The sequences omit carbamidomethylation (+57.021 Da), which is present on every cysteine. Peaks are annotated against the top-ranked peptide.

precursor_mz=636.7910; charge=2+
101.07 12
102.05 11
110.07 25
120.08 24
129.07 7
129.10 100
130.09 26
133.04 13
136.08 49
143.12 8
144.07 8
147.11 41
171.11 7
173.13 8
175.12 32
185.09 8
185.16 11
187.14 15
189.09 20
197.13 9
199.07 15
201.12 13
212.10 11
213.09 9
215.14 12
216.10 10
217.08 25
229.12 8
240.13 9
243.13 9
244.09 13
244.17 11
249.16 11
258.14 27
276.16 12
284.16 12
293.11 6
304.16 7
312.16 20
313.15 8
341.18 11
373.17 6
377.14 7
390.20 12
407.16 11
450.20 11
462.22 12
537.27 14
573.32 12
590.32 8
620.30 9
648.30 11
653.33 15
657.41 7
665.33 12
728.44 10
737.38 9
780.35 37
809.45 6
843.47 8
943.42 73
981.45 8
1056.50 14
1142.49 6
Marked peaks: 147.11 = y1 +K; 276.16 = y2 +E; 390.20 = y3 +N; 537.27 = y4 +F; 665.33 = y5 +Q; 780.35 = y6 +N[Deamidated]; 943.42 = y7 +Y; 1056.50 = y8 +I; 217.08 = b2 +DT; 129.10 = y1-H2O; 130.09 = y1-NH3; 258.14 = y2-H2O; 373.17 = y3-NH3; 648.30 = y5-NH3; 199.07 = b2-H2O; 312.16 = b3-H2O; 189.09 = a2; 187.14 = internal TI-CO; 197.13 = internal TI-H2O; 215.14 = internal TI; 216.10 = internal N[Deamidated]Q-CO; 244.09 = internal N[Deamidated]Q; 407.16 = internal YN[Deamidated]Q; 101.07 = immonium Q; 102.05 = immonium E; 120.08 = immonium F; 136.08 = immonium Y
Likeliest peptide: DTIYN[Deamidated]QFNEK [very high]
Mods: deamidation on N5
Molecular formula: C56H81N13O21
Intensity explained: 62%
Backbone bonds with an ion: 8 of 9
Measured neutral mass: 1271.567 Da

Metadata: Species of origin: Borreliella burgdorferi. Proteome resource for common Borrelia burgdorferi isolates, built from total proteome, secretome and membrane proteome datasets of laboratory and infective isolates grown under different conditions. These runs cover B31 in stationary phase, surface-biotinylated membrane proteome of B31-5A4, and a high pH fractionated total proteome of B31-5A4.